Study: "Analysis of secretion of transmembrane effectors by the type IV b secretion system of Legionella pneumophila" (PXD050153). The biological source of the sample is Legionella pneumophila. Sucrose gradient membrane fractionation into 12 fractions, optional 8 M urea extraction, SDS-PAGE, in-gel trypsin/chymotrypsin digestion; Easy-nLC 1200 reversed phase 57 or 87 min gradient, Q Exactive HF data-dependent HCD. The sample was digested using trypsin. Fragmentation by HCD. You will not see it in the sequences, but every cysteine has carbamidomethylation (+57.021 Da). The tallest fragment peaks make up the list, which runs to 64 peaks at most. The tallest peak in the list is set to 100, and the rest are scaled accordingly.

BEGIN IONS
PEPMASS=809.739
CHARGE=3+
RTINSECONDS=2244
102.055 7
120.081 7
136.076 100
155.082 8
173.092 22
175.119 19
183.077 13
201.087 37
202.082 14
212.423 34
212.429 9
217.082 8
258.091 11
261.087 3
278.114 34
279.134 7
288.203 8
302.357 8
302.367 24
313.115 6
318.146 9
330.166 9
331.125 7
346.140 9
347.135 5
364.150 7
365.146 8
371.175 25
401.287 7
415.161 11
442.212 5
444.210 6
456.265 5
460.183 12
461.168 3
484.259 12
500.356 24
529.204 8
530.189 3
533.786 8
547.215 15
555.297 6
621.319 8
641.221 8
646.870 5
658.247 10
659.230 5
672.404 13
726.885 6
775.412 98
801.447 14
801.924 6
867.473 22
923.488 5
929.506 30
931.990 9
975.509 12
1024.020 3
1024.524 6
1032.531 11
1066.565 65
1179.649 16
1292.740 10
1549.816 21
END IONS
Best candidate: EAYNSELAPCLIHQEGDVIIR
Match probability: 99%
Alternative assignments: nothing close
Chemical formula: C105H167N29O35S | Explained intensity: 83% | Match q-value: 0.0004 | Measured neutral mass: 2426.195 Da | Residues whose order the peaks leave open: E1-A2, L7-A8, G16-D17
Labelled peaks: 175.12 [y1 +R] | 288.20 [y2 +I] | 401.29 [y3 +I] | 500.36 [y4 +V] | 672.40 [y6 +GD] | 801.45 [y7 +E] | 929.51 [y8 +Q] | 1066.57 [y9 +H] | 533.79 [y9^2] | 1179.65 [y10 +I] | 1292.74 [y11 +L] | 646.87 [y11^2] | 726.89 [y12^2 +C] | 1549.82 [y13 +P] | 775.41 [y13^2] | 867.47 [y15^2 +LA] | 931.99 [y16^2 +E] | 975.51 [y17^2 +S] | 1032.53 [y18^2 +N] | 201.09 [b2 +EA] | 364.15 [b3 +Y] | 801.92 [y14-H2O^2] | 923.49 [y16-NH3^2] | 1024.02 [y18-NH3^2] | 183.08 [b2-H2O] | 346.14 [b3-H2O] | 460.18 [b4-H2O] | 461.17 [b4-NH3] | 547.22 [b5-H2O] | 102.06 [a1] | 173.09 [a2] | 202.08 [internal NS] | 217.08 [internal SE] | 258.09 [internal PC] | 278.11 [internal YN] | 313.12 [internal NSE-H2O] | 330.17 [internal SEL] | 331.13 [internal NSE] | 347.14 [internal YNS-H2O] | 365.15 [internal YNS] | 371.18 [internal PCL] | 442.21 [internal LAPC] | 444.21 [internal NSEL] | 484.26 [internal PCLI] | 621.32 [internal PCLIH] | 136.08 [immonium Y] | 1024.52 [y18-NH3^2+i]